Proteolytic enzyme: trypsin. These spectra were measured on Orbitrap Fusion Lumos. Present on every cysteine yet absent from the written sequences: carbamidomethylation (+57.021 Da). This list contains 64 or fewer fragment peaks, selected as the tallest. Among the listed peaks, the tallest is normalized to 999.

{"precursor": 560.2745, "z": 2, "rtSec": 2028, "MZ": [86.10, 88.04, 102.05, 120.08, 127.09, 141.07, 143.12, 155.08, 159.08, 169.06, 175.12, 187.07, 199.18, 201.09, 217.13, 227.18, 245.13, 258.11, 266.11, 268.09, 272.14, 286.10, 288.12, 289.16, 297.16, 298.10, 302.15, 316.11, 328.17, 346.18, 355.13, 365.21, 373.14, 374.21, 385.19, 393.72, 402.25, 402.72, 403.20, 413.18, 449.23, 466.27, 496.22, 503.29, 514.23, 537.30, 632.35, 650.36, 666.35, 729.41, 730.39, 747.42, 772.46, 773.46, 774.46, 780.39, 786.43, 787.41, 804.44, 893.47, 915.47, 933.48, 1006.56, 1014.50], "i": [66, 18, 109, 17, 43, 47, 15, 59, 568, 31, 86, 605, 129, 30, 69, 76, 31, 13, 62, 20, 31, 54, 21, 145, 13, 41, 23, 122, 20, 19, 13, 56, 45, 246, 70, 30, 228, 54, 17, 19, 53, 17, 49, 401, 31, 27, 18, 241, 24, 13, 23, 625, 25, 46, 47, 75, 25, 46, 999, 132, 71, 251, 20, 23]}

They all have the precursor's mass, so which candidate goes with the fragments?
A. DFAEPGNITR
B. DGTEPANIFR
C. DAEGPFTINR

Candidate C, DAEGPFTINR. The b and y ions that match come to 2 for A, 1 for B and 13 for C.

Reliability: confident
Peak annotations: 175.12 y1, 289.16 y2, 402.25 y3, 503.29 y4, 650.36 y5, 747.42 y6, 374.21 y6²⁺, 804.44 y7, 402.72 y7²⁺, 933.48 y8, 187.07 b2, 316.11 b3, 373.14 b4, 272.14 y2-NH3, 632.35 y5-H2O, 729.41 y6-H2O, 730.39 y6-NH3, 365.21 y6-H2O²⁺, 786.43 y7-H2O, 787.41 y7-NH3, 393.72 y7-H2O²⁺, 915.47 y8-H2O, 169.06 b2-H2O, 298.10 b3-H2O, 355.13 b4-H2O, 88.04 a1, 159.08 a2, 288.12 a3, 127.09 int(GP-CO), 155.08 int(GP), 201.09 int(AE), 217.13 int(PF-CO), 245.13 int(PF), 258.11 int(AEG), 302.15 int(GPF), 328.17 int(PFT-H2O), 346.18 int(PFT), 403.20 int(GPFT), 86.10 Imm-L/I, 102.05 Imm-E, 120.08 Imm-F
Likely interfering peptide: LLLNEAGYVK (2+, m/z 560.32): 227.18 b2, 466.27 y4, 537.30 y5, 666.35 y6, 780.39 y7, 893.47 y8, 1006.56 y9